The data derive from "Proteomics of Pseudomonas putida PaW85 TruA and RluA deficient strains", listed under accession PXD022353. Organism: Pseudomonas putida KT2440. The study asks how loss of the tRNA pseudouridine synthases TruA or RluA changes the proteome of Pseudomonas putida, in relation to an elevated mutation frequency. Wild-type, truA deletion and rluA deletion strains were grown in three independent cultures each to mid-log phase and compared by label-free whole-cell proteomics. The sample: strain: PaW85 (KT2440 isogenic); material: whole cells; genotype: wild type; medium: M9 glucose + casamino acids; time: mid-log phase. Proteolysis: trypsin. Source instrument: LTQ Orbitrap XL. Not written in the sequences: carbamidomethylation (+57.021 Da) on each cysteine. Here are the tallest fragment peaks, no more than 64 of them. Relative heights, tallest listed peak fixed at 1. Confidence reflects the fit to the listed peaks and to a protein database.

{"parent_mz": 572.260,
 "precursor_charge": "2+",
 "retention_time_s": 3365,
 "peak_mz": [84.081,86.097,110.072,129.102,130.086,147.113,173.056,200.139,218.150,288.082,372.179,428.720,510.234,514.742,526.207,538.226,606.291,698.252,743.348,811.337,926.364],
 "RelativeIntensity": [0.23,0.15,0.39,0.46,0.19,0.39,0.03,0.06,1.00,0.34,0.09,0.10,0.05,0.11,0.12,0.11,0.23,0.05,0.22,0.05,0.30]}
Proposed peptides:
1) DGDLHCLDAK (confidence 99%)
PTMs: only the fixed ones | Elemental formula: C46H74N14O18S | Calculated mass: 1142.5026 Da | Explained intensity: 99% | Backbone bonds with an ion: 9 of 9 | From protein: Succinate--CoA ligase [ADP-forming] subunit beta (sucC, Q88FB2) | Location: 206-215 | Organism: Pseudomonas putida | Measured neutral mass: 1142.505 Da | Order not fixed by the main ion series: none
Ion assignments:
ion	m/z
immonium K-NH3	84.081
immonium L/I	86.097
immonium H	110.072
y1-H2O	129.102
y1-NH3	130.086
y1	147.113
b2	173.056
y2-H2O	200.139
y2	218.150
b3	288.082
y6^2	372.179
y7^2	428.720
y9^2	514.742
internal-DLHC	526.207
b5	538.226
y5	606.291
b6	698.252
y6	743.348
b7	811.337
b8	926.364